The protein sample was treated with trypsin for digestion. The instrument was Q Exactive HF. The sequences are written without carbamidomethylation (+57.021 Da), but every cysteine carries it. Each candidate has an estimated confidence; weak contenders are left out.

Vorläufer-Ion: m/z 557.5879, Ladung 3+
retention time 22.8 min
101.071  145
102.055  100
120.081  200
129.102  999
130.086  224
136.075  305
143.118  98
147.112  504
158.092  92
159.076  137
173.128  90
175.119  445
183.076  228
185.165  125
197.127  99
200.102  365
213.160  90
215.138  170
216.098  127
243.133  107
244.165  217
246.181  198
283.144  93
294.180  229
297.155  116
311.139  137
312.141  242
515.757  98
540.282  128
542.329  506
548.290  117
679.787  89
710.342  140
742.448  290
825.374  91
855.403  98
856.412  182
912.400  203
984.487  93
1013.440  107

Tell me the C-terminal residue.
Lysine, written K.

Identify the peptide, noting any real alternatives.
1) AQIEDTTSDYDREK [near certain, 99%]

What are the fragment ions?
101.071 = imm(Q), 102.055 = imm(E), 129.102 = y1-18, 130.086 = y1-17, 136.075 = imm(Y), 147.112 = y1, 183.076 = b2-17, 200.102 = b2, 679.787 = y11^2, 710.342 = y5, 825.374 = y6, 912.400 = y7, 1013.440 = y8